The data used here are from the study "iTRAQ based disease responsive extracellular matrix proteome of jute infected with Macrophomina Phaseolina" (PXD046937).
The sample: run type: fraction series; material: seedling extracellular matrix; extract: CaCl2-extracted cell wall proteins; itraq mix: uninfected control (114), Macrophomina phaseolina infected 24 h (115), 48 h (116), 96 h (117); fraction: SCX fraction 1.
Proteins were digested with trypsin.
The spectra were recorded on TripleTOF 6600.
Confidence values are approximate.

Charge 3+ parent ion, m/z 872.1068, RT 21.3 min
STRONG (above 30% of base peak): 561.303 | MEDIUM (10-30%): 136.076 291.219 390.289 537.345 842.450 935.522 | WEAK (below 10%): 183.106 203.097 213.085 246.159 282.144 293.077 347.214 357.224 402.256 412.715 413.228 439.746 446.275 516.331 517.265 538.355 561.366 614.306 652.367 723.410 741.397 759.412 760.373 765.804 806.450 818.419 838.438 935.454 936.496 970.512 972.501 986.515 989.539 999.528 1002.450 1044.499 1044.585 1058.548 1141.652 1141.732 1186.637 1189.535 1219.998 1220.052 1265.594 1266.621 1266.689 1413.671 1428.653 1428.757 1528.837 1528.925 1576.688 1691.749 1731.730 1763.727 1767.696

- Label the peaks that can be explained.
  m/z 291.219: y1 +K[iTRAQ4plex]
m/z 390.289: y2 +V
m/z 537.345: y3 +F
m/z 652.367: y4 +D
m/z 723.410: y5 +A
m/z 838.438: y6 +D
m/z 1265.594: y10
m/z 1428.653: y11 +Y
m/z 246.159: b1 +[iTRAQ4plex]-T
m/z 446.275: b3 +TV
m/z 561.303: b4 +D
m/z 759.412: b6 +PT
m/z 1186.637: b10
m/z 741.397: b6-18
m/z 842.450: b7-18
m/z 970.512: b8-18
m/z 213.085: internal DP
m/z 136.076: imm Y

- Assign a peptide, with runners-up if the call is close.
  - [iTRAQ4plex]-TTVDPTTQVVYSENPDADFVK[iTRAQ4plex] | 99%

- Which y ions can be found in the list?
  y1, y2, y3, y4, y5, y6, y10 and y11.